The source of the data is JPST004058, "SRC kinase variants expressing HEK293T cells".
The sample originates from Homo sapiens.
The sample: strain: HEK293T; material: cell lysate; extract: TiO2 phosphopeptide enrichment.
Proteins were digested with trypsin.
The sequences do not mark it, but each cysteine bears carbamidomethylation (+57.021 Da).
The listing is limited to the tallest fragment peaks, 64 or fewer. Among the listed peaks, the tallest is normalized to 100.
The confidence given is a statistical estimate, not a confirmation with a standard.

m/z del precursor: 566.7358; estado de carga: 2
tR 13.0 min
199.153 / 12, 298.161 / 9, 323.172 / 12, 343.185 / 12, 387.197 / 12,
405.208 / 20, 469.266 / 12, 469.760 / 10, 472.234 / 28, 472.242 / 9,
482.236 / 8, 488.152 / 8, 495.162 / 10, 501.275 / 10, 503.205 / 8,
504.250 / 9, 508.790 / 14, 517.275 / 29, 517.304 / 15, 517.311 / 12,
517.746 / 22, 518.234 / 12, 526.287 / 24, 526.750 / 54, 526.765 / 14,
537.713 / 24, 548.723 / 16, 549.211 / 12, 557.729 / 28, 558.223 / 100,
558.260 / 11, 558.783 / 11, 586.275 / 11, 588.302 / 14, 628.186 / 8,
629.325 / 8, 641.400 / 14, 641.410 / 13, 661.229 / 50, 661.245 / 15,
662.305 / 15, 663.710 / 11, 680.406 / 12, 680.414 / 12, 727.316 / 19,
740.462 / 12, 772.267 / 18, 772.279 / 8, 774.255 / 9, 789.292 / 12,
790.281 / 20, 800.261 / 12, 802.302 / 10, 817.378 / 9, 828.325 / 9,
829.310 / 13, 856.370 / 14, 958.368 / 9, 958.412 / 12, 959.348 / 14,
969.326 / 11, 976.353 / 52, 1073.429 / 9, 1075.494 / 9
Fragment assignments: 343.185 is b2 | 472.234 is b3 | 517.746 is prec-H3PO4++ | 557.729 is prec-H2O++ | 558.223 is prec-NH3++ | 586.275 is b5 | 661.229 is y5 | 772.267 is y6-H2O | 790.281 is y6 | 829.310 is b6 | 959.348 is y7-NH3 | 976.353 is y7
Proposed sequence: RWEGGY[Phospho]ER, confident, 99%
Modified residues: phosphorylation on Y6 | Formula: C46H66N15O17P | Mass error: +6.3 ppm | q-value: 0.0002 | Precursor neutral mass: 1131.457 Da | Order not fixed by the main ion series: E7-R8